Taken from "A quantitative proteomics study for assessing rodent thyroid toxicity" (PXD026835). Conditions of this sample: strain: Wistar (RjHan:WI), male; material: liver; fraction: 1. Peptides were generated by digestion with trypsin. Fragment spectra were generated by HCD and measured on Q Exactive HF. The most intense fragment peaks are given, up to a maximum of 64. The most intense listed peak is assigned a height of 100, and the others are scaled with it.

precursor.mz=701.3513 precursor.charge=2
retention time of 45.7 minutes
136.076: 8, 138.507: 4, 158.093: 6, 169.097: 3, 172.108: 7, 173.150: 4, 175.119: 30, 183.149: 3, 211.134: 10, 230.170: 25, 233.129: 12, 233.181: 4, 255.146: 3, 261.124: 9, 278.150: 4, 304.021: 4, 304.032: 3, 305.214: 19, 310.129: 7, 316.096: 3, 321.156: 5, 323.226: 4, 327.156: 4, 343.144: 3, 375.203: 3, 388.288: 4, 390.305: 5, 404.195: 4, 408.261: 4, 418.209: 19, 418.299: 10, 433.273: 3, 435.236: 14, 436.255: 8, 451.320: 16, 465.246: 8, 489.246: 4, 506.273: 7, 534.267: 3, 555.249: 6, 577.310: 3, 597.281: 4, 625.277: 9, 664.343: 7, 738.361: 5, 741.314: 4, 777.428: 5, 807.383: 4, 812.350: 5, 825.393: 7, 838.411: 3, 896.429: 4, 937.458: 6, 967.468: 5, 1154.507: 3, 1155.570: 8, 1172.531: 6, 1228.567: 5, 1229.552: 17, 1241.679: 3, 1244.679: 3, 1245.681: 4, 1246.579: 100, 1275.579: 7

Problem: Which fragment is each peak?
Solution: 175.119 y1, 435.236 y3, 506.273 y4, 577.310 y5, 664.343 y6, 777.428 y7, 937.458 y8, 465.246 b1, 625.277 b2, 738.361 b3, 825.393 b4, 896.429 b5, 967.468 b6, 158.093 y1-NH3, 321.156 y2-NH3, 418.209 y3-NH3, 489.246 y4-NH3, 807.383 b4-H2O, 597.281 a2, 136.076 Imm-Y, 305.214 tag ion

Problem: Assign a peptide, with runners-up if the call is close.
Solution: {"(tmtpro)-C(cam)C(cam)ISAAPYR": "99%"}